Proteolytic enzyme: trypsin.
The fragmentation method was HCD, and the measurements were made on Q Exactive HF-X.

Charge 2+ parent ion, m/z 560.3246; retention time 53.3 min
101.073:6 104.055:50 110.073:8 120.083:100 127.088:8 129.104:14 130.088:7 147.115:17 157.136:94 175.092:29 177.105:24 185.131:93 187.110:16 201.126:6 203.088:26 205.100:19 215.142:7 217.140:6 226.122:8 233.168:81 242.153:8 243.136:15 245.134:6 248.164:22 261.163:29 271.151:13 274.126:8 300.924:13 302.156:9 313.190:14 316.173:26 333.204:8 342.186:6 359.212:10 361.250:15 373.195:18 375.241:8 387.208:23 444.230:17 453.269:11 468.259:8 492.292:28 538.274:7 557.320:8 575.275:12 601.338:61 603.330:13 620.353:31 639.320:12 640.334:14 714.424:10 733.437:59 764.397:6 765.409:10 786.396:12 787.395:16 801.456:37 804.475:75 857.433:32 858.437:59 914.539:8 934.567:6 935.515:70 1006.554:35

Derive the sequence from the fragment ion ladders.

Since the precursor at m/z 560.3246 has charge 2+, its neutral mass is 1118.635 Da.

y series read C-terminus first; origin at water plus a proton (19.018):
y1 147.115: +128.097 = K
y2 248.164: +101.049 = T
y3 361.250: +113.086 = L/I
y4 492.292: +131.042 = M
y5 620.353: +128.061 = Q
y6 733.437: +113.084 = L/I
y7 804.475: +71.038 = A
y8 935.515: +131.040 = M
y9 1006.554: +71.039 = A
Spacing between the final y ion and MH+: 113.09 = L/I

b series, N-terminal residue first, counted from a proton (1.007):
b2 185.131: +184.124 = a gap that may be A + L/I (this step gives no order)
b3 316.173: +131.042 = M
b4 387.208: +71.035 = A

Peptide matched to the spectrum: LAMALQMITK, computed mass 1118.619 Da. The masses do not tell L from I, so that choice is not read from the ladders.

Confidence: 99%
Identified fragments: y1 = 147.115 | y2 = 248.164 | y3 = 361.250 | y4 = 492.292 | y5 = 620.353 | y6 = 733.437 | y7 = 804.475 | y8 = 935.515 | y8(2+) = 468.259 | y9 = 1006.554 | b2 = 185.131 | b3 = 316.173 | b4 = 387.208 | y1-H2O = 129.104 | y1-NH3 = 130.088 | y5-NH3 = 603.330 | a2 = 157.136 | internal-AM-CO = 175.092 | internal-AM = 203.088 | internal-IT = 215.142 | internal-MI-CO = 217.140 | internal-LQ = 242.153 | internal-MI = 245.134 | internal-AMA = 274.126 | internal-ALQ = 313.190 | internal-LQM = 373.195 | internal-MALQ = 444.230 | immonium Q = 101.073 | immonium M = 104.055